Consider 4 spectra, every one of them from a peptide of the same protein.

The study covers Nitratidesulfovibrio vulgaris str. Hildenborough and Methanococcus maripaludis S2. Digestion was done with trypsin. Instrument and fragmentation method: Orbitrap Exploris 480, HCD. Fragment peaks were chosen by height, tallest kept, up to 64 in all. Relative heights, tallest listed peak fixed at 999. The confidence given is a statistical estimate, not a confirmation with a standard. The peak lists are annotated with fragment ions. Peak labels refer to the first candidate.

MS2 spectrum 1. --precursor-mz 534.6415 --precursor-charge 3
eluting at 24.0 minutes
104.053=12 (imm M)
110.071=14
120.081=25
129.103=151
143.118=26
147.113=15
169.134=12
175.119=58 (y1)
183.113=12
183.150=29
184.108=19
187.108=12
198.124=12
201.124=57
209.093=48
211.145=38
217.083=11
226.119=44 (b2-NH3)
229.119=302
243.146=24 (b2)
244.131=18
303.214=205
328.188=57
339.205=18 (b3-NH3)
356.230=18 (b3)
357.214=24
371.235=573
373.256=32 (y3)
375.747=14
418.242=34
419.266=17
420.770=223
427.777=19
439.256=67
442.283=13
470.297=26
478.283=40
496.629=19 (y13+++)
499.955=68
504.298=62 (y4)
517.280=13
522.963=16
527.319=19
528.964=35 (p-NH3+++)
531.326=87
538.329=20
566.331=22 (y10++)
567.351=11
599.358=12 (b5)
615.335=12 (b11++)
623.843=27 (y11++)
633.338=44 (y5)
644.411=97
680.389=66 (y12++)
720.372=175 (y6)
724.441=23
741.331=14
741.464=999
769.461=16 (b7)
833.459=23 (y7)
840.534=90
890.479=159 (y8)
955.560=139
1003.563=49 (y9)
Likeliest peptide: NKLDKIGISEMVVR
P(correct): 0.99
Apparently also in the isolation window: IDVPLIDKR [z=2] - 229.119 b2, 303.214 y2, 328.188 b3, 418.242 y3, 531.326 y4, 538.329 b5, 644.411 y5, 741.464 y6, 840.534 y7, 955.560 y8

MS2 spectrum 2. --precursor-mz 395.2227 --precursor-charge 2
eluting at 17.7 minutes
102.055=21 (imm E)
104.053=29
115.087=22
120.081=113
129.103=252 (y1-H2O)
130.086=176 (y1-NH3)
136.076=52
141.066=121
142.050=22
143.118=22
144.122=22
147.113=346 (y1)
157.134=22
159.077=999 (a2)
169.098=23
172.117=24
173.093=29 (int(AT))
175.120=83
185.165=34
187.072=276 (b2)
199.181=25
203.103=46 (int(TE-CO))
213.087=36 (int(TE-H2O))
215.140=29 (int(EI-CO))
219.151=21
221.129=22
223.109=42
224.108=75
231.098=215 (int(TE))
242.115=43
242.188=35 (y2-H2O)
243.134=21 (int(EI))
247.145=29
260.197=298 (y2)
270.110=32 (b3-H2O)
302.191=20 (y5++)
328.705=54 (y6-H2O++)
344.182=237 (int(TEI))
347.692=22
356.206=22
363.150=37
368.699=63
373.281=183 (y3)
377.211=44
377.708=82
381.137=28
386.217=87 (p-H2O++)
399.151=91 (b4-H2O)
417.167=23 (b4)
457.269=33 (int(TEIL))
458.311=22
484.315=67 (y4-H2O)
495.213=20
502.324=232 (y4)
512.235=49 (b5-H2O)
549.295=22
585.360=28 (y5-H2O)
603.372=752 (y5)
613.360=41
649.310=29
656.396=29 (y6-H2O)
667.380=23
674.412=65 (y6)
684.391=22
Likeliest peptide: DATEILK
P(correct): 0.99

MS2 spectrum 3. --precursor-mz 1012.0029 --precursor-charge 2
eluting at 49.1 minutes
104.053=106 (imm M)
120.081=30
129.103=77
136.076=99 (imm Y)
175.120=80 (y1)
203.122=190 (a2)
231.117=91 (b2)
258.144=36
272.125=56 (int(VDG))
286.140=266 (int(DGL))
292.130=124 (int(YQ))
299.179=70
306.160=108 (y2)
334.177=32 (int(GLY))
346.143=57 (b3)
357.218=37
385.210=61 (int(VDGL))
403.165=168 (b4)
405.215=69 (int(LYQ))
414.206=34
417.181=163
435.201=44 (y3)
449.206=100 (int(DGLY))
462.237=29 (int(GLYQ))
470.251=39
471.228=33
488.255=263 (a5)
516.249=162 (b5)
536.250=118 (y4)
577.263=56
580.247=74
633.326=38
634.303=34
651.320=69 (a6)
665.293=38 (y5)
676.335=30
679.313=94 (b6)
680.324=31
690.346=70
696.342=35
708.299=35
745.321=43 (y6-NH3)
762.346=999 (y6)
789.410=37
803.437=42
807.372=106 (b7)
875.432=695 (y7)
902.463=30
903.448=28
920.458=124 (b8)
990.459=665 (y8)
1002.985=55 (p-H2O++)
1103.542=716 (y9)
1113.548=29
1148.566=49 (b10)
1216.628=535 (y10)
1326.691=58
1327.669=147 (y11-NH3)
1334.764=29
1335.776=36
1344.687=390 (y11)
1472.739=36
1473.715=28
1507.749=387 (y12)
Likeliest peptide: MVDGLYQLLDLPETEMR
P(correct): 0.99

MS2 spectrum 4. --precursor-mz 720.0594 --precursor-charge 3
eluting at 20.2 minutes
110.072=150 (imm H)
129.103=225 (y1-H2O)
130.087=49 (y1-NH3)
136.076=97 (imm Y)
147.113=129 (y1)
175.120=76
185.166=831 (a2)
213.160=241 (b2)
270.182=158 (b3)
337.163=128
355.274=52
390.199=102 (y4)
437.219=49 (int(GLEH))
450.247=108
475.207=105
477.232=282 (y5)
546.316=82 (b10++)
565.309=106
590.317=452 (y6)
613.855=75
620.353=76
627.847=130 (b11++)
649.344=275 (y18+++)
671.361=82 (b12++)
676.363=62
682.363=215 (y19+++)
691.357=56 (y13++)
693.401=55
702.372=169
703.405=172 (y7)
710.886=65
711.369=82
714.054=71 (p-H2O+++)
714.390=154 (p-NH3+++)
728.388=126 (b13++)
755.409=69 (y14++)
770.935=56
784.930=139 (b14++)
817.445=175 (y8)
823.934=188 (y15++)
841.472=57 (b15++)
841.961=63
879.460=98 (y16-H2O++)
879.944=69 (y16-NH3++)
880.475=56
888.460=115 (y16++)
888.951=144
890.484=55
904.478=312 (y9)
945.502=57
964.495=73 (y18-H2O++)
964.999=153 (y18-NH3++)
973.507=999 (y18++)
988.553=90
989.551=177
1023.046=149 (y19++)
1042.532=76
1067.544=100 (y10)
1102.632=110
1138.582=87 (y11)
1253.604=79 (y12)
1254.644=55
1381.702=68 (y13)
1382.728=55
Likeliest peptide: LVGLEHKKDAYSNILSGGEK
P(correct): 0.99

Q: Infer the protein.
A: ATP/GTP-binding site motif A (P-loop):ABC transporter:AAA ATPase (MMP1630, Q6LWS6, Methanococcus maripaludis).

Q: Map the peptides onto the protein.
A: DATEILK (118-124), LVGLEHKKDAYSNILSGGEK (125-144), MVDGLYQLLDLPETEMR (384-400), NKLDKIGISEMVVR (401-414).

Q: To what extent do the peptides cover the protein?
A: The sequence coverage is 58 of 549 residues, equal to 11%.